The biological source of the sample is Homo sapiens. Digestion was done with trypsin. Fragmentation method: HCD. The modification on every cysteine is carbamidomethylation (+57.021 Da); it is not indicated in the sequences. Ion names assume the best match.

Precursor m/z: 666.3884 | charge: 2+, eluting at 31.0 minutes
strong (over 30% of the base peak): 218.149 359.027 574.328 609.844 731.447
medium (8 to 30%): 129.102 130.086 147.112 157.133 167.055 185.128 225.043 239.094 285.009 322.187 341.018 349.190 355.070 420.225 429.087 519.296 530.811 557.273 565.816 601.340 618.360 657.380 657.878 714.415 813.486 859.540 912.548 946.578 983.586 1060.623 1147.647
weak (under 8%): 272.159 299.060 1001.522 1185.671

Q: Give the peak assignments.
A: 147.112 [y1], 218.149 [y2], 349.190 [y3], 420.225 [y4], 519.296 [y5], 618.360 [y6], 731.447 [y7], 859.540 [y8], 946.578 [y9], 1060.623 [y10], 530.811 [y10(2+)], 1147.647 [y11], 574.328 [y11(2+)], 609.844 [y12(2+)], 185.128 [b2], 272.159 [b3], 714.415 [b7], 813.486 [b8], 912.548 [b9], 983.586 [b10], 1185.671 [b12], 129.102 [y1-H2O], 130.086 [y1-NH3], 565.816 [y11-NH3(2+)], 157.133 [a2], 657.380 [prec-H2O(2+)], 657.878 [prec-NH3(2+)]

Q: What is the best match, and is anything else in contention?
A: IASNSKIVVAMAK, probability 0.99

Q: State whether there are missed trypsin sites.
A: 1 in total, after K6.

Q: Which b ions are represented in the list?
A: b2, b3, b7, b8, b9, b10 and b12.